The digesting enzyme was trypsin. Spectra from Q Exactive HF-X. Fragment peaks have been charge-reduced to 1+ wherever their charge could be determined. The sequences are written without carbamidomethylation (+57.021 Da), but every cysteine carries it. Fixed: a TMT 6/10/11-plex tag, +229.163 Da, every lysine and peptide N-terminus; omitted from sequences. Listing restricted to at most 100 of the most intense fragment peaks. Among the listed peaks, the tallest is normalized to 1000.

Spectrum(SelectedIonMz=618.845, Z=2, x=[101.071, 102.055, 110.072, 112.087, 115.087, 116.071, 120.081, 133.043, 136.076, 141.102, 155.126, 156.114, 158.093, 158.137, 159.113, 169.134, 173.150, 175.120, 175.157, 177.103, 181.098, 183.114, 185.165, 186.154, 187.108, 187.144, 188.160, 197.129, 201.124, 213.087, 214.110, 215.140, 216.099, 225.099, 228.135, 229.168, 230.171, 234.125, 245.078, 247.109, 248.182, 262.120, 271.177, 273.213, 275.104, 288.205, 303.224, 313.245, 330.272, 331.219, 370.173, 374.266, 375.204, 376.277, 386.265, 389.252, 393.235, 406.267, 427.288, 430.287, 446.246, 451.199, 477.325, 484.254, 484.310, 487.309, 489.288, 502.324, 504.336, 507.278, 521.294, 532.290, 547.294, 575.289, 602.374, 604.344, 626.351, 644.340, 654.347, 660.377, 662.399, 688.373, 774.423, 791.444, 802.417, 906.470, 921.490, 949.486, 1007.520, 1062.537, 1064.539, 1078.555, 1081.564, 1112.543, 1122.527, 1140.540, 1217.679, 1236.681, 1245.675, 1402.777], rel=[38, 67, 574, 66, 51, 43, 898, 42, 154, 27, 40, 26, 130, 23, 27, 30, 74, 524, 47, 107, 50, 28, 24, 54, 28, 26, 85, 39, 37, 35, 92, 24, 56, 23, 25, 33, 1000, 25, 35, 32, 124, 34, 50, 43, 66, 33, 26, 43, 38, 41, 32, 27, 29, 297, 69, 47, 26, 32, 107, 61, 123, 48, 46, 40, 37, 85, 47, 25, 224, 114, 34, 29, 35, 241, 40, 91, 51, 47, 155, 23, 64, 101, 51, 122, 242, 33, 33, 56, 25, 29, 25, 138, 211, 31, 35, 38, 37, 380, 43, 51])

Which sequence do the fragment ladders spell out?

The precursor m/z of 618.845 at charge 2+ translates to a neutral mass of 1235.675 Da.

We read the y series from the C-terminus, starting from water plus a proton (19.018):
y1 175.120: +156.102 = R
y2 288.205: +113.085 = L/I
y? 662.399: +374.194 = a gap of unknown composition
y? 791.444: +129.045 = E
y? 906.470: +115.026 = D
Going from the last y ion to the whole peptide (MH+): 330.21 = T with the terminal +229.16

From the N-terminus, the b series, with one proton (1.007) as its origin:
b1 331.219: +330.212 = T with the terminal +229.16
b2 446.246: +115.027 = D
b3 575.289: +129.043 = E
b4 688.373: +113.084 = L/I
b5 802.417: +114.044 = N
b6 949.486: +147.069 = F
Difference between MH+ less water and the last b ion: 269.19 = a mass that would fit L/I + R

TDEINFLR matches; calculated mass 1235.671 Da. The ladders do not distinguish L from I.

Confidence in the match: high
Assigned peaks: [(230.171, "intact tag"), (120.081, "imm F"), (175.120, "y1"), (1236.681, "prec"), (802.417, "b5"), (575.289, "b3"), (158.093, "y1-NH3"), (446.246, "b2"), (791.444, "y6"), (688.373, "b4"), (102.055, "imm E"), (112.087, "imm R-NH3"), (662.399, "y5"), (949.486, "b6"), (774.423, "y6-NH3"), (271.177, "y2-NH3"), (331.219, "b1"), (547.294, "a3"), (288.205, "y2"), (906.470, "y7"), (921.490, "a6"), (375.204, "int. INF"), (532.290, "y4-NH3"), (303.224, "a1"), (660.377, "a4")]